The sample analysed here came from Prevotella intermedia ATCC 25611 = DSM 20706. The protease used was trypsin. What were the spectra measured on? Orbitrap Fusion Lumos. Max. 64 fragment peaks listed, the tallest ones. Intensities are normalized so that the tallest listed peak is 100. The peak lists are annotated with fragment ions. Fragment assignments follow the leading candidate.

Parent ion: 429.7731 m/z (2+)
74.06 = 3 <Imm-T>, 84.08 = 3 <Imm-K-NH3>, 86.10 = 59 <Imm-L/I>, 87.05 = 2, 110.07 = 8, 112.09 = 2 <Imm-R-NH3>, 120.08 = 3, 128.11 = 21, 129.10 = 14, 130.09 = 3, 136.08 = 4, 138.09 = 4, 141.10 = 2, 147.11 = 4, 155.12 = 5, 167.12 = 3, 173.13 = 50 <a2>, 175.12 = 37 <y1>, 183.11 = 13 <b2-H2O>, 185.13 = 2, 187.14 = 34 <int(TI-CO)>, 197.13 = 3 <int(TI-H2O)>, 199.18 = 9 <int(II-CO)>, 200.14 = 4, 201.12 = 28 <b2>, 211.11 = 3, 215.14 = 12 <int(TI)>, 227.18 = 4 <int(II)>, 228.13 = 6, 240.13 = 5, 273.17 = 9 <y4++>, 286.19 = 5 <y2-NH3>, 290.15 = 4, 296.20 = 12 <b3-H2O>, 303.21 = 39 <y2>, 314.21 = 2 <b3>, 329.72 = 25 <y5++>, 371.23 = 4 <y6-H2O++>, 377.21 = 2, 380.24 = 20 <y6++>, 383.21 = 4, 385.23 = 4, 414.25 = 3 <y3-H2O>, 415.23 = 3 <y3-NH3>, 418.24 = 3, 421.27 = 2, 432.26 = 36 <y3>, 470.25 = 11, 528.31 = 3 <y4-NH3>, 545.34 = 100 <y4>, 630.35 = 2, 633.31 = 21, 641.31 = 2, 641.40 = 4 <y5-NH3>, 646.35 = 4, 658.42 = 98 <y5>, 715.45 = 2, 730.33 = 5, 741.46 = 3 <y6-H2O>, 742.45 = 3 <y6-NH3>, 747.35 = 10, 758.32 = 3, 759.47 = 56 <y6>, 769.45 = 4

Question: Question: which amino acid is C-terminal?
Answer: Residue: arginine (R).

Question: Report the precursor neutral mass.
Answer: 857.532 Da, found by subtracting 1.00728 from the m/z and multiplying the difference by 2.

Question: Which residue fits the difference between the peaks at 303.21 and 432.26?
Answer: Gap: 129.05 | Match: glutamate (E) | Residue mass: 129.04

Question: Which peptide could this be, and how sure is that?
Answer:
#1 VTIIEKR 99%

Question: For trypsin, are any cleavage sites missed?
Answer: 1 missed: after K6.

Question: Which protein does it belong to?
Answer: Dihydrolipoyl dehydrogenase (lpdA, A0A2D3N8D9), residues 29 to 35; number of other genes with the same peptide: 2.

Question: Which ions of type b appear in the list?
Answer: b2 and b3.